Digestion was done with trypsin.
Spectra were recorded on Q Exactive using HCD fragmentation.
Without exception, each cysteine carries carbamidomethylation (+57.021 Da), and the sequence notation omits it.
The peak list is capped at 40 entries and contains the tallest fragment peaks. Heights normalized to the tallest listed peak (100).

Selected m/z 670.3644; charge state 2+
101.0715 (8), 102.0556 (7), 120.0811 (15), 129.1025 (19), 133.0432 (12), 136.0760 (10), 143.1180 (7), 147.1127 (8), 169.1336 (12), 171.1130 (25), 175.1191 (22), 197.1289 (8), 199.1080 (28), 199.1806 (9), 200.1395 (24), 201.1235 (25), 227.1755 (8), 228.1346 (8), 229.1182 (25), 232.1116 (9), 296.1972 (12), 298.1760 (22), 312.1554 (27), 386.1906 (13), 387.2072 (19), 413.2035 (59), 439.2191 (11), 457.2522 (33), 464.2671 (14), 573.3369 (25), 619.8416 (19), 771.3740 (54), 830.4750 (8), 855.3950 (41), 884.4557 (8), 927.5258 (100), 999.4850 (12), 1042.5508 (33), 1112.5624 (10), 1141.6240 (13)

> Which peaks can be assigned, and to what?
175.1191 y1, 573.3369 y5, 830.4750 y8, 927.5258 y9, 464.2671 y9 2+, 1042.5508 y10, 1141.6240 y11, 619.8416 y12 2+, 199.1080 b2, 298.1760 b3, 413.2035 b4, 171.1130 a2, 169.1336 int. PV-CO, 197.1289 int. PV, 201.1235 int. TV, 312.1554 int. PVD

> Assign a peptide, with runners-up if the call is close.
TPVDPSGLPTVTR - high, 99%